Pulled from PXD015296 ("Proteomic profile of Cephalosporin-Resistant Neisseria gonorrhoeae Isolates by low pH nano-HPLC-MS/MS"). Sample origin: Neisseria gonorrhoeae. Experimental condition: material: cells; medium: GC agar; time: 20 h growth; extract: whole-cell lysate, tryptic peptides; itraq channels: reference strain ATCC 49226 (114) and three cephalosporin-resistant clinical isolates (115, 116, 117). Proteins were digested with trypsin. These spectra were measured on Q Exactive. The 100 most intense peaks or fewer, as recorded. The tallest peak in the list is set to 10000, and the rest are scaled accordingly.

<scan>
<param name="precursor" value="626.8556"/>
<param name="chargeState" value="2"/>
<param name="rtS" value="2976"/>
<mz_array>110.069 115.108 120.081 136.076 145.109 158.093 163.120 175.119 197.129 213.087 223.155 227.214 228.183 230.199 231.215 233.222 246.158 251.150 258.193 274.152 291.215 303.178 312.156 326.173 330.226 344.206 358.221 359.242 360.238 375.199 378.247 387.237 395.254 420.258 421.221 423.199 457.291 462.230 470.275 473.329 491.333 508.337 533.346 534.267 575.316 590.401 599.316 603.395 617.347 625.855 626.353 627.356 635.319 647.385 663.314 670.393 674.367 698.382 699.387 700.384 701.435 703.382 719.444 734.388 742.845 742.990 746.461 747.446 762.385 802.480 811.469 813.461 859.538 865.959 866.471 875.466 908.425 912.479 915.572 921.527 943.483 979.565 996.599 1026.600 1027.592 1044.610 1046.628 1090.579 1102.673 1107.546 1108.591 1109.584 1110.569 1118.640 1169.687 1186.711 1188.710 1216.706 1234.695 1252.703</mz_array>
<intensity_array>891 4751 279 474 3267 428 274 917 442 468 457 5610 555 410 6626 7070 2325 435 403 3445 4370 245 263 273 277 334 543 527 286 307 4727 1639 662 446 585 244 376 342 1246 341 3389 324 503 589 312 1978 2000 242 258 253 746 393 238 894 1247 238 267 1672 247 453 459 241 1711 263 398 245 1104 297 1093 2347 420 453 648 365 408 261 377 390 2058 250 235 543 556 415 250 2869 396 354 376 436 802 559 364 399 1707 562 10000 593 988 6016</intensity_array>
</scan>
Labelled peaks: tag reporter = 115.11 | tag ion = 145.11 | a1 = 246.16 | b1 = 274.15 | y1 = 291.22 | a2 = 359.24 | y2-H2O = 360.24 | y2 = 378.25 | b2 = 387.24 | b3-CH4SO = 470.28 | y3 = 491.33 | b3 = 534.27 | y4 = 590.40 | b4-CH4SO = 599.32 | a4 = 635.32 | b4 = 663.31 | b5-CH4SO = 698.38 | b5-CH4SO 13C = 699.39 | y5-H2O = 701.44 | y5 = 719.44 | a5 = 734.39 | b5 = 762.39 | y6-CH4SO = 802.48 | b6-CH4SO = 811.47 | y6 = 866.47 | b6 = 875.47 | y7 = 979.57 | parent = 1252.70
First choice: [iTRAQ4plex]-ELM[Oxidation]EVLSK[iTRAQ4plex] (prob. 99%)
Modified residues: an iTRAQ 4-plex tag on the N-terminus, oxidation on M3 and an iTRAQ 4-plex tag on K8
Calculated mass: 1251.6988 Da
Intensity explained: 44%
Source protein: Cell division topological specificity factor (minE, P58152)
Protein positions: 46-53
Neutral mass: 1251.697 Da
Likely interfering peptide: [iTRAQ4plex]-IHIVNLEK[iTRAQ4plex] [z=2] - b2 = 395.25 | y2 = 420.26 | b3 = 508.34 | y3 = 533.35 | y4 = 647.39 | y6 = 859.54 | y7 = 996.60